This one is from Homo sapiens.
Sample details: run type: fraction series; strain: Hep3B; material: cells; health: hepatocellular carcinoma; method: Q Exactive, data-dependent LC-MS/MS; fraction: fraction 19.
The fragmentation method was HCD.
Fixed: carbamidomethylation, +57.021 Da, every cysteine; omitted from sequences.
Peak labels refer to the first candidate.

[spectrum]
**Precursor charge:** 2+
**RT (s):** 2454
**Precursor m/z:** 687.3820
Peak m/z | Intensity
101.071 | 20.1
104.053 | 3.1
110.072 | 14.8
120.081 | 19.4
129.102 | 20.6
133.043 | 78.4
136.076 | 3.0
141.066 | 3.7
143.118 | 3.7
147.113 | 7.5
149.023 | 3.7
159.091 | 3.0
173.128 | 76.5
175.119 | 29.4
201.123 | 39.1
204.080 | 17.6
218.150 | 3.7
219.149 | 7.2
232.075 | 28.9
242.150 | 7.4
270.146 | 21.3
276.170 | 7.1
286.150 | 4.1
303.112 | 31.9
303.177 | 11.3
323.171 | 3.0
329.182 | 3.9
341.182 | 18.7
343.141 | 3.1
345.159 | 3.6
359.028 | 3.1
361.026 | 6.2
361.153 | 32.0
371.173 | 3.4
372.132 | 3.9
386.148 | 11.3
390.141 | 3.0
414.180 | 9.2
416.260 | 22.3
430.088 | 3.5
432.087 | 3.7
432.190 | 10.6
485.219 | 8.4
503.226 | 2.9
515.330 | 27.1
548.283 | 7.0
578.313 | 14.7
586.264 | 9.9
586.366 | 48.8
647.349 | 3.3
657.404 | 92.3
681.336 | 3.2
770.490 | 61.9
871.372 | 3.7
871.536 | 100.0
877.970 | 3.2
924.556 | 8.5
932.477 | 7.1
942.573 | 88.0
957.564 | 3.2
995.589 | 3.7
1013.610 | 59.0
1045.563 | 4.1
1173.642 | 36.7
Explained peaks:
101.071 → Q immonium
133.043 → C(cam) immonium
173.128 → a2
175.119 → y1
201.123 → b2
204.080 → internal CA-CO
232.075 → internal CA
242.150 → internal LQ
286.150 → y2-NH3
303.112 → internal CAA
303.177 → y2
343.141 → b3-H2O
345.159 → internal LCA
361.153 → b3
414.180 → b4-H2O
416.260 → y3
432.190 → b4
485.219 → b5-H2O
503.226 → b5
515.330 → y4
578.313 → y11-H2O²⁺
586.264 → b6-H2O
586.366 → y5
657.404 → y6
770.490 → y7
871.536 → y8
924.556 → y9-H2O
942.573 → y9
1013.610 → y10
1173.642 → y11
Potential peptides: {"SLCAATLAAVLQR": "confident, 99%"}
Precursor mass error: -0.2 ppm
Species: Homo sapiens
Observed mass: 1372.749 Da
Order not shown by the fragments: S1-L2